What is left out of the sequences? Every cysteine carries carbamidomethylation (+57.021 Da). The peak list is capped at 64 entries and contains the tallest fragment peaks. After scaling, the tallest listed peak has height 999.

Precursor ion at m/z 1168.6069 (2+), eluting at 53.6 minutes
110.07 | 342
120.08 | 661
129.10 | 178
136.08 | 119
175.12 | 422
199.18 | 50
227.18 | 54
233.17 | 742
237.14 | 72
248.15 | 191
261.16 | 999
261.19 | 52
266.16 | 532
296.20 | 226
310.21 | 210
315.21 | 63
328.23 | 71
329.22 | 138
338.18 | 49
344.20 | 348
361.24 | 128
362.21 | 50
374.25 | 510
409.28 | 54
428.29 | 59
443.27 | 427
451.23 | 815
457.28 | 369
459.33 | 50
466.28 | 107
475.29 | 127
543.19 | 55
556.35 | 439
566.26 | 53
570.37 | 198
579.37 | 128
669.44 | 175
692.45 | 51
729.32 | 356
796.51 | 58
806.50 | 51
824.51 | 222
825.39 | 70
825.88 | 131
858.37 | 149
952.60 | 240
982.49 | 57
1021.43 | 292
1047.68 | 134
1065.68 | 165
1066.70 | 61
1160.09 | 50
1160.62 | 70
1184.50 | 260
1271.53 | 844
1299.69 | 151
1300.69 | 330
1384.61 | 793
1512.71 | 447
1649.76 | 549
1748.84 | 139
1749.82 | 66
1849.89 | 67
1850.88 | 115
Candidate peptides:
1. LFLLTVHKLSYYEYDFER - 0.99
Modifications: none
Monoisotopic mass: 2335.1889 Da
Precursor mass error: +4.4 ppm
Matched intensity: 75%
Bonds covered: 15 of 17
Protein match: Tyrosine-protein kinase BTK (BTK, Q06187)
Protein's organism: Homo sapiens
Neutral mass: 2335.199 Da
Matched peaks: immonium H (110.07), immonium F (120.08), immonium Y (136.08), y1 (175.12), internal LL-CO (199.18), internal LL (227.18), a2 (233.17), internal VH (237.14), b2 (261.16), internal HK (266.16), internal LLT-H2O (310.21), internal LLT (328.23), internal TVH (338.18), b3 (374.25), y3 (451.23), internal TVHK (466.28), internal FLLT (475.29), y4 (566.26), b5-H2O (570.37), b6-H2O (669.44), y5 (729.32), a7 (796.51), b7-H2O (806.50), b7 (824.51), y12++ (825.39), y12++ iso1 (825.88), y6 (858.37), b8 (952.60), y7 (1021.43), b9-H2O (1047.68), b9 (1065.68), precursor-NH3++ (1160.09), y8 (1184.50), y9 (1271.53), y10 (1384.61), y11 (1512.71), y12 (1649.76), y13 (1748.84), y14 (1849.89), y14 iso1 (1850.88)

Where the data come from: The origin of the sample is Homo sapiens. Proteins were digested with trypsin. Frag. method: HCD.